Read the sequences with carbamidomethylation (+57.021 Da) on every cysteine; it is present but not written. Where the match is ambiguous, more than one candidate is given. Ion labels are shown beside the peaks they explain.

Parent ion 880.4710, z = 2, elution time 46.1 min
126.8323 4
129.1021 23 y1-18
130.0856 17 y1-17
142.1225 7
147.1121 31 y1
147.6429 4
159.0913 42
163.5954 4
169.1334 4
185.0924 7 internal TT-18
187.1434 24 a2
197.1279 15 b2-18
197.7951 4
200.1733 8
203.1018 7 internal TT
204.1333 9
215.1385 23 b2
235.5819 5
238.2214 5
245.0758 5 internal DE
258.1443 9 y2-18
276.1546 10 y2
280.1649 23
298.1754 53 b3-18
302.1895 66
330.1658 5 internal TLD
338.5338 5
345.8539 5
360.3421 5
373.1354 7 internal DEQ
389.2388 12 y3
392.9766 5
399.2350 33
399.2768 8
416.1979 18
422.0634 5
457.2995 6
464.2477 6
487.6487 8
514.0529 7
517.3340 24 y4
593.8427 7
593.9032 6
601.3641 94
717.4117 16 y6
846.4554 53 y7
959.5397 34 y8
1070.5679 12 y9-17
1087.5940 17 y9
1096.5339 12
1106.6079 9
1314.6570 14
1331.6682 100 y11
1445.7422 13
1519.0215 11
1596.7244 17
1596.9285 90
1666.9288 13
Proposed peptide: LTTLDEQLEAEKLEK (very high, 99%)
Chemical formula: C76H130N18O29
Monoisotopic mass: 1758.9251 Da
Mass error: +1.3 ppm
Bond coverage: 10 of 14
Observed mass: 1758.927 Da
Residues whose order the peaks leave open: L1-T2, T3-L4, D5-E6, A10-E11

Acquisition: The sample material stems from Schistosoma mansoni. Conditions of this sample: material: esophageal fragment of adult worm; time: adult, 45 days after mouse infection. The proteins were cleaved with trypsin. The data come from Q Exactive HF.